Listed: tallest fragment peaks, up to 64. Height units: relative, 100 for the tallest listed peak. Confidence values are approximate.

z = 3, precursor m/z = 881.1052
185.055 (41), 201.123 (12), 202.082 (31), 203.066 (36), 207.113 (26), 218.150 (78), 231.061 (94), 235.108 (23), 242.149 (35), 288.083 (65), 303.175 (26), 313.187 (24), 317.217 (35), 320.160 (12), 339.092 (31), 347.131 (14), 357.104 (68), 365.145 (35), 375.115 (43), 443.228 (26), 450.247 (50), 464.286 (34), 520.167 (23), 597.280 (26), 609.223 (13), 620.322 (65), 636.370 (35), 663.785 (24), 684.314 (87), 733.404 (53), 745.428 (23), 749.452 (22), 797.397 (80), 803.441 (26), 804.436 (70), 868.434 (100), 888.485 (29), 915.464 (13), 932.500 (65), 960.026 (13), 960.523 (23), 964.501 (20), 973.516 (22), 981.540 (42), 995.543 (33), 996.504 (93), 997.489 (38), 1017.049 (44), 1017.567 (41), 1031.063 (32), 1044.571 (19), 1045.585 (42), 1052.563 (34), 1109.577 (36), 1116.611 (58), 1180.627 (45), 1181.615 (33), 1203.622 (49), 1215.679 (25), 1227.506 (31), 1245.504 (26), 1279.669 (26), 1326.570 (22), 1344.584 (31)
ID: DDGSYAAWK(carb)DRPTSLWLTAFVAK
Posterior probability: 90%
Modifications: carbamylation on K9
Intensity explained: 30%
Bond coverage: 13 of 22
Protein's organism: Dreissena polymorpha
Order taken from the database: K9-D10, R11-W16, T18-A19, A22-K23
Peak identities: 201.123 y2-NH3 | 203.066 a2 | 218.150 y2 | 231.061 b2 | 288.083 b3 | 317.217 y3 | 320.160 internal TAF | 357.104 b4-H2O | 375.115 b4 | 464.286 y4 | 520.167 b5-H2O | 609.223 b6 | 636.370 y6 | 745.428 y13^2+ | 749.452 y7 | 888.485 y15^2+ | 981.540 y16^2+ | 1017.049 y17^2+ | 1052.563 y18^2+

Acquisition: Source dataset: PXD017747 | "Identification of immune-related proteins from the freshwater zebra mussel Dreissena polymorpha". Organism: Dreissena polymorpha. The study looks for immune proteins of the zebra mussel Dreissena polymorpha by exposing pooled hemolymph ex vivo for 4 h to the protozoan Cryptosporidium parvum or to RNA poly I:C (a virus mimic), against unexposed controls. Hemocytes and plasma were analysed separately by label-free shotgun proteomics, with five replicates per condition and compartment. Protease for the digest: trypsin. Acquisition instrument: Q Exactive HF.